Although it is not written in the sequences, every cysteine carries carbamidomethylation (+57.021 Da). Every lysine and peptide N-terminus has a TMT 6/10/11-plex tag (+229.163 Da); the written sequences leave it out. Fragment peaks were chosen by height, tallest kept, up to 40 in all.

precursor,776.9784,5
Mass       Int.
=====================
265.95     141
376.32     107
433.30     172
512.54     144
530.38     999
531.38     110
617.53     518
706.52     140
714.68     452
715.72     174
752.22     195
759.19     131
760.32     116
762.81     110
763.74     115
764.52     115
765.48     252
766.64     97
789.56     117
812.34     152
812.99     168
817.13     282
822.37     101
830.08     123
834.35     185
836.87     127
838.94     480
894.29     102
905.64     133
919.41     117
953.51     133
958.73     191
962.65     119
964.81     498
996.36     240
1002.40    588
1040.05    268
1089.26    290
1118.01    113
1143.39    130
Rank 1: GCMCVGEGSNM[Oxidation]GCTPEAIEVLQHAGLLFSPGK - 70%; GCM[Oxidation]CVGEGSNMGCTPEAIEVLQHAGLLFSPGK - 20%
Peak assignments (first sequence): 530.38 y(3) | 617.53 y(4) | 433.30 y(2) | 265.95 y(3)++ | 905.64 y(23)+++ | 1143.39 b(19)++ | 764.52 y(5) | 531.38 y(3) isotope | 376.32 y(1) | 894.29 b(6)

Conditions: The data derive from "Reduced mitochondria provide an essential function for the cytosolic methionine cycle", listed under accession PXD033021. Organism: Paratrimastix pyriformis. Recorded for this sample: material: cells; tmt channels: differential centrifugation subcellular fractions (LOPIT). Cleavage enzyme: trypsin. MS2 spectra: CID, acquired on Orbitrap Fusion. Fragment masses are of low resolution, good to about 0.5 m/z.